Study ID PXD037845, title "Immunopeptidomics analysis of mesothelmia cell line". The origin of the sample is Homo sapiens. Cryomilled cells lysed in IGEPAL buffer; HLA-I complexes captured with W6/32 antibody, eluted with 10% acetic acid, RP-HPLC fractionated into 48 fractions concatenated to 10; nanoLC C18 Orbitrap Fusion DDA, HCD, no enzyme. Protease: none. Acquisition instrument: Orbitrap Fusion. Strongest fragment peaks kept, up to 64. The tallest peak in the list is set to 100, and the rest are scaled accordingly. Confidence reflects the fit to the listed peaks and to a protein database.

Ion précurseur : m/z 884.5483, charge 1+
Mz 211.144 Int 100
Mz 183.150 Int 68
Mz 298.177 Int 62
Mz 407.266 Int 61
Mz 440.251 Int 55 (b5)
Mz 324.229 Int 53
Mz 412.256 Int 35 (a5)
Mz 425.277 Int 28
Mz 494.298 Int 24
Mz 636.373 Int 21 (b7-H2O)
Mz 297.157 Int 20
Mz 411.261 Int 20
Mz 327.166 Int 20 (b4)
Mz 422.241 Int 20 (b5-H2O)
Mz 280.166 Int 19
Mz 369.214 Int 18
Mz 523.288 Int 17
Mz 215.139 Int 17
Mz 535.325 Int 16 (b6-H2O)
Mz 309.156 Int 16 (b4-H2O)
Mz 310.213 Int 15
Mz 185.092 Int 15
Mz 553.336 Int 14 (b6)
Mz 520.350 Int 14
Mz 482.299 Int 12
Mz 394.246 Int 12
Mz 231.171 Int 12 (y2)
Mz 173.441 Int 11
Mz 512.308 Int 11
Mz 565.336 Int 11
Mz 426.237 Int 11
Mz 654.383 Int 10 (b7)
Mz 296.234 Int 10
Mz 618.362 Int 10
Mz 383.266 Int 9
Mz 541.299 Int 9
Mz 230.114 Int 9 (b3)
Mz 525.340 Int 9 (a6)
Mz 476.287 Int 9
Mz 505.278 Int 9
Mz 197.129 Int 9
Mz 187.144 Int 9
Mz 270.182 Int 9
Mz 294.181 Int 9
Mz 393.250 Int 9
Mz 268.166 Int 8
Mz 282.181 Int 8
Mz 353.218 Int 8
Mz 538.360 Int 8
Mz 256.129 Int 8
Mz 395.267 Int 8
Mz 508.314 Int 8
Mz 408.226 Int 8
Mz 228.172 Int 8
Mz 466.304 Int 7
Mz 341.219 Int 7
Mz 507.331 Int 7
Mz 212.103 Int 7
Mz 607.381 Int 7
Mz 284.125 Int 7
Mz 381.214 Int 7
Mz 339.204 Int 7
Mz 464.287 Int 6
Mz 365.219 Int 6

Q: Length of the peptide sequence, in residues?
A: A total of 9 residues.

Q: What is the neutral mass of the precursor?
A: The expression (m/z − 1.00728) × 1 evaluates to 883.541 Da.

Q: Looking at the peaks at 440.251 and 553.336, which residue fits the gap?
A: The residue mass of leucine or isoleucine (L/I) is 113.084, which matches the gap of 113.085.

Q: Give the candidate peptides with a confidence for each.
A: AASPIITLV [firm]

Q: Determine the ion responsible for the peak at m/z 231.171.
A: m/z 231.171 is assigned as y2, that is, the last 2 residues (LV), charge 1+.

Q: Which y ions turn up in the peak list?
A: y2.

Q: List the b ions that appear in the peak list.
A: b3, b4, b5, b6 and b7.

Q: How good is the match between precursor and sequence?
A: Expected m/z 884.5451; deviation +3.6 ppm.